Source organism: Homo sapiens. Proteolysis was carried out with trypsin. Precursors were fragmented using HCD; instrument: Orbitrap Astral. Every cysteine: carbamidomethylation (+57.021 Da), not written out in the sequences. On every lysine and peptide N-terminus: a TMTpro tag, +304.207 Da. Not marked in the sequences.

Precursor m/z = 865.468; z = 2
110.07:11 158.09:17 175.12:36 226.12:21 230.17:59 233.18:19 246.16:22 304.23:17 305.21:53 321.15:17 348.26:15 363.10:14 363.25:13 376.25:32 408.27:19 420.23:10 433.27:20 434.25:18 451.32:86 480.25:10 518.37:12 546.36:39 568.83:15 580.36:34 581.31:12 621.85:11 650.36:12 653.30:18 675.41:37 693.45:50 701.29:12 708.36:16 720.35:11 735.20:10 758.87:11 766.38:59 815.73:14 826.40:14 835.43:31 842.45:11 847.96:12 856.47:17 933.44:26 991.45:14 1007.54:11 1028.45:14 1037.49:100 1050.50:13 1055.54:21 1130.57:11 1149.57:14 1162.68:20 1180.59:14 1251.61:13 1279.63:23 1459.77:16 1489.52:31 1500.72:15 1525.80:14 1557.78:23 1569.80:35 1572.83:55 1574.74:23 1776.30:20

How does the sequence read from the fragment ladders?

Taking the precursor at m/z 865.468 with its charge of 2+, we get a neutral mass of 1728.921 Da.

y ladder, starting at 19.018 for water plus a proton, read from the C-terminus:
y1 451.32: +432.30 = K(+304.21)
y2 580.36: +129.04 = E
y3 693.45: +113.09 = L/I
y 1055.54: +362.09 = a gap of unknown composition
Beyond the last y ion, up to the whole peptide (MH+): 674.39 = a gap of unknown composition

b ladder from the N-terminus, baseline proton = 1.007:
b1 376.25: +375.24 = A with the terminal +304.21
b2 433.27: +57.02 = G
b3 546.36: +113.09 = L/I
b4 675.41: +129.05 = E
b5 835.43: +160.02 = C(+57.02)
b7 1037.49: +202.06 = a gap that could be A + M, or D + S
Spacing between the final b ion and MH+ minus water: 674.43 = a gap of unknown composition

What the steps support is AGLEC{202.06}LEK; they leave the rest open. L = Leu or Ile.

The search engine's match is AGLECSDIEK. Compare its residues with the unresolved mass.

- SD: calculated 202.059, observed 202.06
The peptide's calculated mass is 1728.921 Da.

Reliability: 99%
Peak assignments:
451.32  y1 +K
580.36  y2 +E
693.45  y3 +I
1055.54  y6 +CSD
376.25  b1 +A
433.27  b2 +G
546.36  b3 +L
675.41  b4 +E
835.43  b5 +C
1037.49  b7 +SD
348.26  a1
856.47  p-H2O²⁺
305.21  whole tag